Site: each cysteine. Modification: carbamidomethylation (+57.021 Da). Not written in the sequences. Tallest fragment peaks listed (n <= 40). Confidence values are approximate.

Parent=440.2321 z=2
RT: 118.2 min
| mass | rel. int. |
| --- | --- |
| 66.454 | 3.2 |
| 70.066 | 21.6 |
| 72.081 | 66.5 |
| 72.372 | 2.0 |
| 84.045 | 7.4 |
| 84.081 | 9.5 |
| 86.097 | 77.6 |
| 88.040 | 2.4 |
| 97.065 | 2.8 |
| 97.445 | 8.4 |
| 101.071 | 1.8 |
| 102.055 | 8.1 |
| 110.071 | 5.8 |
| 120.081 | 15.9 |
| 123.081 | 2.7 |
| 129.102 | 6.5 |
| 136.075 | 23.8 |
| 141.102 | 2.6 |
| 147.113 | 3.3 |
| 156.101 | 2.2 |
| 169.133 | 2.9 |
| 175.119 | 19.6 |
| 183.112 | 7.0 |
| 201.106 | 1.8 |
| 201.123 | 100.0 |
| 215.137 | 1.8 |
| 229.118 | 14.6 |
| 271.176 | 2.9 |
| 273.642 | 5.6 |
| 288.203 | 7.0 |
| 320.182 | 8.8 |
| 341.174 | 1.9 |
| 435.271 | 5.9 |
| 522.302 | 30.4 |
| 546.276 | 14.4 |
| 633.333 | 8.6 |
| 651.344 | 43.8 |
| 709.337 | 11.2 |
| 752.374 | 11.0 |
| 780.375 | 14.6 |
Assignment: DLESFLR
Match probability: 99%
Theoretical neutral mass: 878.4498 Da | Error: -0.2 ppm | Cleavages seen: 5 of 6 | Taxon: Mus musculus | Measured neutral mass: 878.450 Da | Stretches of unproven order: D1-L2
Ions assigned:
m/z 201.12: a2
m/z 86.10: immonium L/I
m/z 651.34: y5
m/z 522.30: y4
m/z 175.12: y1
m/z 120.08: immonium F
m/z 229.12: b2
m/z 633.33: y5-H2O
m/z 102.06: immonium E
m/z 84.05: immonium E-H2O
m/z 288.20: y2
m/z 435.27: y3
m/z 271.18: y2-NH3
m/z 88.04: a1

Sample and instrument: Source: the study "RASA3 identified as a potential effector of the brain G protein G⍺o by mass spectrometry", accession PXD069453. The biological material was derived from Mus musculus. Experimental condition: material: whole brain lysate immunoprecipitate; treatment: anti-Gαo IP, GDP; dose: 100 µM nucleotide; extract: gel plug in-gel tryptic digest. Digestion was done with trypsin. Spectra were recorded on Q Exactive Plus using HCD fragmentation.